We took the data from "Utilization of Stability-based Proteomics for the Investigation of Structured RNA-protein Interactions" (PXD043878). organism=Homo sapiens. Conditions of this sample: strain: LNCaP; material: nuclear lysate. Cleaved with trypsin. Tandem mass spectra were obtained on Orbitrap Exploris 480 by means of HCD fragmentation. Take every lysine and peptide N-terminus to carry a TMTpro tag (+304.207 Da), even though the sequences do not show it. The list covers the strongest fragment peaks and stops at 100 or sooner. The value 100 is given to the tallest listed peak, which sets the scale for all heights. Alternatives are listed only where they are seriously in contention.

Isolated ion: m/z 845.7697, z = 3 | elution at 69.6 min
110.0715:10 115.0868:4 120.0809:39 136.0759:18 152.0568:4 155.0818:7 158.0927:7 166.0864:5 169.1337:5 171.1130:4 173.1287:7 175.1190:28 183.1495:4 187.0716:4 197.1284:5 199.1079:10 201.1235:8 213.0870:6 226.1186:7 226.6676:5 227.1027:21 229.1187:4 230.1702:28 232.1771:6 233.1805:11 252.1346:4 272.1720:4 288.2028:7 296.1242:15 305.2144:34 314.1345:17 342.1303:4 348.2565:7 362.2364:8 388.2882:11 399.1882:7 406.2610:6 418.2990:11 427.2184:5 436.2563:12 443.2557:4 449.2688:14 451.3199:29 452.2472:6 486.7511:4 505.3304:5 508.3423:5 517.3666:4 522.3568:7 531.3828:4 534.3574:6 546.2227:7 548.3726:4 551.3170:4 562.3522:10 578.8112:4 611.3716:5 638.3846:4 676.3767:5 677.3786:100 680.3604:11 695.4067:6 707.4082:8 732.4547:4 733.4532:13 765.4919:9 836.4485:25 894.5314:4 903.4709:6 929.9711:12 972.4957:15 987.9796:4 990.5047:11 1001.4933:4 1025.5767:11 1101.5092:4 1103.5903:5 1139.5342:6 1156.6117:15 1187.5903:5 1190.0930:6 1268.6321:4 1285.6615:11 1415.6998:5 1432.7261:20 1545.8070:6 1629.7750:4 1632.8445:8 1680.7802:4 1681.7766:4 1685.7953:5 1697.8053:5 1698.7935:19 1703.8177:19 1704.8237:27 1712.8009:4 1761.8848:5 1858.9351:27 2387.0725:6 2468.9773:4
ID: GSLDPESIFEMMETGKR
ID confidence: 99%
Alternative assignments: none found
Mods: only the fixed ones; Formula: C97[13C]14H181N23[15N]4O35S2; Theoretical neutral mass: 2534.3006 Da; Cleavages seen: 14 of 16; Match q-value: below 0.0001; From protein: Exosome complex component RRP42 (EXOSC7, Q15024); Species: Homo sapiens; Neutral mass: 2534.287 Da
Peak assignments:
| m/z | ion |
|---|---|
| 677.3786 | b4 |
| 120.0809 | Imm-F |
| 305.2144 | whole tag |
| 175.1190 | y1 |
| 1858.9351 | y13 |
| 1432.7261 | y9 |
| 314.1345 | internal PES |
| 1156.6117 | y7 |
| 296.1242 | internal PES-H2O |
| 972.4957 | b7-H2O |
| 449.2688 | b2 |
| 929.9711 | y13++ |
| 1285.6615 | y8 |
| 1025.5767 | y6 |
| 990.5047 | b7 |
| 562.3522 | b3 |
| 765.4919 | y4 |
| 1632.8445 | y11 |
| 362.2364 | b1 |
| 158.0927 | y1-NH3 |
| 1545.8070 | y10 |
| 903.4709 | b6 |
| 534.3574 | a3 |
| 427.2184 | internal PESI |
| 1103.5903 | b8 |
| 1761.8848 | y12 |
| 1415.6998 | y9-NH3 |
| 578.8112 | y7++ |
| 894.5314 | y5 |
| 1268.6321 | y8-NH3 |
| 342.1303 | internal DPE |